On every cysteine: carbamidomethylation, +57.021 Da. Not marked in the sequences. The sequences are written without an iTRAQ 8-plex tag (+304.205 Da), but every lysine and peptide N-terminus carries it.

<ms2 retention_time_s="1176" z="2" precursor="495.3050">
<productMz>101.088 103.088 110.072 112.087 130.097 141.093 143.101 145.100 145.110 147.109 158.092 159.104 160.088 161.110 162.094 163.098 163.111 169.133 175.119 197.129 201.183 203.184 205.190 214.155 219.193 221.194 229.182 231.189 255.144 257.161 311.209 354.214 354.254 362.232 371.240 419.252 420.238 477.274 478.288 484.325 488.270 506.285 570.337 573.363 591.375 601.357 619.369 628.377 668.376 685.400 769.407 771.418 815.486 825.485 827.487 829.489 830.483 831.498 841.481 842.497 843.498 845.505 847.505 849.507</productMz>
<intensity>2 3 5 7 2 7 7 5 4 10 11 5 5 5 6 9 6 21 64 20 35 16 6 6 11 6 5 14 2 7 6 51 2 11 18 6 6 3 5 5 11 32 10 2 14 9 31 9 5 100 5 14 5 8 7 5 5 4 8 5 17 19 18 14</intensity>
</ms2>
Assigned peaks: 175.119 y1, 371.240 y3, 484.325 y4, 628.377 y6, 362.232 b1, 419.252 b2, 506.285 b3, 619.369 b4, 815.486 b6, 158.092 y1-NH3, 257.161 y2-NH3, 354.214 y3-NH3, 488.270 b3-H2O, 601.357 b4-H2O, 478.288 a3, 591.375 a4, 112.087 immonium R-NH3
Top candidate: GGSLPVR 0.85
Modifications: only the fixed ones
Error: -1.8 ppm
Explained intensity: 38%
Cleavages seen: 5 of 6
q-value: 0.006
Taxon: Homo sapiens
Measured neutral mass: 988.595 Da
Order taken from the database: P5-V6

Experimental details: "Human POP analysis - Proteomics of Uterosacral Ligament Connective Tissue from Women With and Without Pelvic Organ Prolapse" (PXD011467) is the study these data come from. In terms of species, the sample is from Homo sapiens. Sample details: material: uterosacral ligament connective tissue. Digestion protease: trypsin. The peptides were measured on Q Exactive.